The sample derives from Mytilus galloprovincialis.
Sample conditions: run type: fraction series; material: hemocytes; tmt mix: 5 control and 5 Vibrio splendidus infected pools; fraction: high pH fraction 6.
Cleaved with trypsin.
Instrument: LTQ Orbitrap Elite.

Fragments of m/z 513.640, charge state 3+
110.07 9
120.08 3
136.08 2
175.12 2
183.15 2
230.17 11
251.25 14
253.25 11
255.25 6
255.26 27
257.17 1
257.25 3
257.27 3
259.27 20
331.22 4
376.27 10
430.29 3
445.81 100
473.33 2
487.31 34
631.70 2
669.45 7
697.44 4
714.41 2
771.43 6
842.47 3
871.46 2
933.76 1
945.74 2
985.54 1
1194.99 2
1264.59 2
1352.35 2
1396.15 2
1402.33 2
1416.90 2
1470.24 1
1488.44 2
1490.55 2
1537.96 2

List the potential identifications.
(+229.16)-TVGPIAGGGSHK(+229.16) (firm)

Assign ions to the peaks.
immonium H = 110.07; cleaved tag = 230.17; y2(2+) = 257.17; b1 = 331.22; y1 = 376.27; b2 = 430.29; b3 = 487.31; a5 = 669.45; b5 = 697.44; y5 = 714.41; y6 = 771.43; y7 = 842.47

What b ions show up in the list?
b1, b2, b3 and b5.

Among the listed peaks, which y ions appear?
y1, y2, y5, y6 and y7.

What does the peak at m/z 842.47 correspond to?
That peak, m/z 842.47, is y7: the last 7 residues (AGGGSHK), charge 1+.

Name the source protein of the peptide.
Calponin-homology (CH) domain-containing protein (MGAL_10B092334B, A0A8B6CEG0), residues 2314 to 2325.